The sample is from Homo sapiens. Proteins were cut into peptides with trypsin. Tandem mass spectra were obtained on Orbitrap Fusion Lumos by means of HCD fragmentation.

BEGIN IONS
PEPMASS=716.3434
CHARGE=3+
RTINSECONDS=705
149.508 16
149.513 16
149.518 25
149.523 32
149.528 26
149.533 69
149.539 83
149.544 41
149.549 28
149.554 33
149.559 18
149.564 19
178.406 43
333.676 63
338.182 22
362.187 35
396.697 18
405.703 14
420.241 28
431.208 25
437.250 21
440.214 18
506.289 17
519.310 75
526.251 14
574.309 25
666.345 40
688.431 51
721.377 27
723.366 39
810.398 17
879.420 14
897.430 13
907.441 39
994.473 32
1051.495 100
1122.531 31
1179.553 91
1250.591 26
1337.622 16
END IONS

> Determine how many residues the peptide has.
18 residues.

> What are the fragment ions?
mz,ion
338.182,y2 +YR
437.250,y3 +V
574.309,y4 +H
721.377,y5 +F
907.441,y7 +GE
994.473,y8 +S
1051.495,y9 +G
526.251,y9²⁺
1122.531,y10 +A
1179.553,y11 +G
1250.591,y12 +A
1337.622,y13 +S
420.241,b1 +[TMTpro]-D
519.310,b2 +V
666.345,b3 +M[Oxidation]
723.366,b4 +G
810.398,b5 +S
897.430,b6 +S
879.420,b6-H2O

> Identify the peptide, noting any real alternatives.
[TMTpro]-DVM[Oxidation]GSSAGAGSGEFHVYR 0.99